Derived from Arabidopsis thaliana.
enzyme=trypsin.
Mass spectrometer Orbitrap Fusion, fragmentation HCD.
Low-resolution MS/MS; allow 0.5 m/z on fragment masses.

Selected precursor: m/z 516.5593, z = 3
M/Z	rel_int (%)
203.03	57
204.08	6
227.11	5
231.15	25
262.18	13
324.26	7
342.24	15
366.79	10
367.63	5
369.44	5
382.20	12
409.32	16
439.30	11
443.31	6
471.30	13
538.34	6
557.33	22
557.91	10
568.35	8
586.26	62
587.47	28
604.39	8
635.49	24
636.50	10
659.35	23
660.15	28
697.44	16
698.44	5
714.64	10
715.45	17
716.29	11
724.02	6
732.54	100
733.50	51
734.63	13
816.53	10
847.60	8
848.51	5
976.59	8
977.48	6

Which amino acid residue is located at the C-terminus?
It is lysine (K).

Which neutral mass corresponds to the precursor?
First m/z − 1.00728, then × 3: 1546.656 Da.

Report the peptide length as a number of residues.
Residue count: 13.

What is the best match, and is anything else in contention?
TEFGHEDPPEFDK (prob. 0.99)

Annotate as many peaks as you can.
y2 at 262.18, y3 at 409.32, y4 at 538.34, y5 at 635.49, y6 at 732.54, y6^2+ at 366.79, y7 at 847.60, y8 at 976.59, y9^2+ at 557.33, y10^2+ at 586.26, y11^2+ at 659.35, y12^2+ at 724.02, b2 at 231.15, b7 at 816.53, b6-H2O^2+ at 342.24, a2 at 203.03, y5 isotope at 636.50, y6 isotope at 733.50, y7 isotope at 848.51, y8 isotope at 977.48